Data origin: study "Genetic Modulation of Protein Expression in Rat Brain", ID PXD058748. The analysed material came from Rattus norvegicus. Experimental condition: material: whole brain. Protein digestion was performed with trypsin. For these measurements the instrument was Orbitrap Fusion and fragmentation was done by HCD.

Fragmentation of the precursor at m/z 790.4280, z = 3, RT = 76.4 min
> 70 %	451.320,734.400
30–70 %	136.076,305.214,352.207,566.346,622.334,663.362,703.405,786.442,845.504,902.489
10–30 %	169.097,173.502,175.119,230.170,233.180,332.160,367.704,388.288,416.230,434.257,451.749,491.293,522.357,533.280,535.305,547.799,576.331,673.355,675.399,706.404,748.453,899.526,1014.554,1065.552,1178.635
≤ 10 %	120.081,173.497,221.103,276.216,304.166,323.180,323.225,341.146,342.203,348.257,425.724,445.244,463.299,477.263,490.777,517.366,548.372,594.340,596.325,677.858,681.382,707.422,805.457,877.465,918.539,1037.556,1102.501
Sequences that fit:
#1 [+304.2071]-ETQAPAYLIDLM[+15.9949]HDK[+304.2071], 0.99
Modified residues: a TMTpro tag on the N-terminus, oxidation on M12 and a TMTpro tag on K15; Calculated monoisotopic mass: 2368.2594 Da; Precursor mass error: +1.2 ppm; Intensity explained: 56%; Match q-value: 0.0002; Neutral mass: 2368.262 Da; Order taken from the database: P5-A6, I9-L11
Peak assignments: b4 = 734.400, y1 = 451.320, b6 = 902.489, whole tag = 305.214, y2 = 566.346, y3 = 703.405, y3^2 = 352.207, b3 = 663.362, immonium Y = 136.076, y4-CH4SO = 786.442, b1 = 434.257, b7 = 1065.552, internal-PAY = 332.160, internal-AP = 169.097, y6-CH4SO = 1014.554, a4 = 706.404, b2 = 535.305, internal-PAYLID = 673.355, y5-CH4SO = 899.526, b8 = 1178.635, y4^2 = 425.724, y7^2 = 596.325, internal-PAYL = 445.244, internal-LID = 342.203, a7 = 1037.556